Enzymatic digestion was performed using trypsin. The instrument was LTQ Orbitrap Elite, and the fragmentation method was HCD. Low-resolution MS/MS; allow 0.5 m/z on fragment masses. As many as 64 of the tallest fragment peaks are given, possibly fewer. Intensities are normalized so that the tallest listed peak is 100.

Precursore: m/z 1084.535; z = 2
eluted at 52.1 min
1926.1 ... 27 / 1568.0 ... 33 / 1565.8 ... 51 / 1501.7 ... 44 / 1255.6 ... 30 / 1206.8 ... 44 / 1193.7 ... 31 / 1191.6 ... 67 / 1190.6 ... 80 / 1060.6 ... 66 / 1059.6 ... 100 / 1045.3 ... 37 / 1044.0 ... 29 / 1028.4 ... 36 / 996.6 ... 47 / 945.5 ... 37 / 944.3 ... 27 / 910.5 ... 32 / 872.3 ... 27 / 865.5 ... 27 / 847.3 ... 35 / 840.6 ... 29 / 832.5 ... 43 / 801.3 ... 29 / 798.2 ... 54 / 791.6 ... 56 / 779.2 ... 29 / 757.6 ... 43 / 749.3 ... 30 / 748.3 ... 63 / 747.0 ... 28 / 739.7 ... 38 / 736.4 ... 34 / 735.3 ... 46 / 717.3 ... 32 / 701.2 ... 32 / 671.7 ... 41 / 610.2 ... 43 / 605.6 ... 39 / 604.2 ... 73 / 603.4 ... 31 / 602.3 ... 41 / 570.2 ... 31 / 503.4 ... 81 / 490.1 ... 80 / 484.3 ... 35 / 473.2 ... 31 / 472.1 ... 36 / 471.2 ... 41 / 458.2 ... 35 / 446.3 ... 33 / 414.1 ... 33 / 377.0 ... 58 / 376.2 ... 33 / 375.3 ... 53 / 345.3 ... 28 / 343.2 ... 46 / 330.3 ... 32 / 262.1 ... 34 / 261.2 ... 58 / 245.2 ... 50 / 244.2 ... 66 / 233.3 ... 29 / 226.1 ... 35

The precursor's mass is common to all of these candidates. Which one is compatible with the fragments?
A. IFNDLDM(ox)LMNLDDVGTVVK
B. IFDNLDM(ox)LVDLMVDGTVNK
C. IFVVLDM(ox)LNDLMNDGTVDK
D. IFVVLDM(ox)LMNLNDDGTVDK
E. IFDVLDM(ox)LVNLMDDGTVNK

Option A: IFNDLDM(ox)LMNLDDVGTVVK. Matched b and y ions: 17 for A, 8 for B, 4 for C, 4 for D and 6 for E.

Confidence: 0.95
Marked peaks: {"y3+": 345.3, "y4+": 446.3, "y5+": 503.4, "y6+": 602.3, "y7+": 717.3, "y8+": 832.5, "y9+": 945.5, "y10+": 1059.6, "y11+": 1190.6, "y14+": 1565.8, "b2+": 261.2, "b3+": 375.3, "b4+": 490.1, "b7+": 865.5, "b7-H2O+": 847.3, "a2+": 233.3, "y10+ isotope": 1060.6, "y11+ isotope": 1191.6}